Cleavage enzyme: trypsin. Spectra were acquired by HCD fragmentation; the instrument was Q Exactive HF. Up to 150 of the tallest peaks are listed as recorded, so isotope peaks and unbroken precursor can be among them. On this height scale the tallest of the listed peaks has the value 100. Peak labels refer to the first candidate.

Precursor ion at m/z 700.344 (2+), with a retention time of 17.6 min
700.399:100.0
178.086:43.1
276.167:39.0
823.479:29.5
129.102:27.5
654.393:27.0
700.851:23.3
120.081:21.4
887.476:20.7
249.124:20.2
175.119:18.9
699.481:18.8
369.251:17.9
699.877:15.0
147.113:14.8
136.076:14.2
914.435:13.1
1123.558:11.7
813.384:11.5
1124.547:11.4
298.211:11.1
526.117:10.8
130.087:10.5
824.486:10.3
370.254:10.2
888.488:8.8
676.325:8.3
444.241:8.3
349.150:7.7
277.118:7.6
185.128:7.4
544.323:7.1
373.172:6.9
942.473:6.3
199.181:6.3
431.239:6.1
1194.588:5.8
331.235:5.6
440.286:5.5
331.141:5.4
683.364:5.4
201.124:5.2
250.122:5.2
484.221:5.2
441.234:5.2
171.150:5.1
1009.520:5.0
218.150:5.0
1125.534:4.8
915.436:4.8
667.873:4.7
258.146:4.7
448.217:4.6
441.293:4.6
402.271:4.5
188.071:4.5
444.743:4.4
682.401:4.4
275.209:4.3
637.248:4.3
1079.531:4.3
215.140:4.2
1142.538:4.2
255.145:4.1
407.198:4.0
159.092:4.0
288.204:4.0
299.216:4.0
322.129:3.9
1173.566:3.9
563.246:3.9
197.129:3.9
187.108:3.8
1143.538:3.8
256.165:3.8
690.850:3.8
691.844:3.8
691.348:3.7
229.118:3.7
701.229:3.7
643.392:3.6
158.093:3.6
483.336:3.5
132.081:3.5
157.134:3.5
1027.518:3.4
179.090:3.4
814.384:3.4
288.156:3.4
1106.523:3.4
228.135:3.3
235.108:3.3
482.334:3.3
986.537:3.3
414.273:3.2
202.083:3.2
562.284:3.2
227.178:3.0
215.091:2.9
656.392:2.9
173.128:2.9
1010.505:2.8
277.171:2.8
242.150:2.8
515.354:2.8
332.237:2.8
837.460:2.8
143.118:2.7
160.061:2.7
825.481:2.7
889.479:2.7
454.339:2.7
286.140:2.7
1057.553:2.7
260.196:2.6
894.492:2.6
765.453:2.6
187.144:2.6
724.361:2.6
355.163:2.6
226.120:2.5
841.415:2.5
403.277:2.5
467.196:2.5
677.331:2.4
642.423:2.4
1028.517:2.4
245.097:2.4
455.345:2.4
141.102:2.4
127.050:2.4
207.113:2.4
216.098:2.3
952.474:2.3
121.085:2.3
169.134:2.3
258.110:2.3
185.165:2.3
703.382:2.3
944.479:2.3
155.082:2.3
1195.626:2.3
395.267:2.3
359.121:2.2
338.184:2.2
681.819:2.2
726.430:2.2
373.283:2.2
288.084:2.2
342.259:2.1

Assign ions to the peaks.
127.050 [b(2)-18]; 158.093 [y(1)-17]; 175.119 [y(1)]; 258.146 [b(3)]; 276.167 [y(2)]; 277.171 [y(2) 13C]; 286.140 [internal-GID]; 288.084 [internal-DGD]; 355.163 [b(4)-18]; 373.172 [b(4)]; 407.198 [y(7)^2+]; 448.217 [y(4)]; 563.246 [y(5)]; 676.325 [y(6)]; 677.331 [y(6) 13C]; 691.844 [precursor-17^2+]; 724.361 [b(7)]; 813.384 [y(7)]; 814.384 [y(7) 13C]; 837.460 [b(8)]; 914.435 [y(8)]; 915.436 [y(8) 13C]; 952.474 [b(9)]; 1009.520 [y(9)-18]; 1010.505 [y(9)-17]; 1027.518 [y(9)]; 1028.517 [y(9) 13C]; 1106.523 [b(11)-18]; 1124.547 [y(10)-18]; 1125.534 [y(10)-17]; 1142.538 [y(10)]; 1143.538 [y(10) 13C]

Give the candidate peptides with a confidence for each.
SGIDLTHLDGDTR, confident, 99%

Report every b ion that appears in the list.
b3, b4, b7, b8 and b9.

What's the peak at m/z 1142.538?
The ion at m/z 1142.538 is y(10), corresponding to the last 10 residues (DLTHLDGDTR), charge 1+.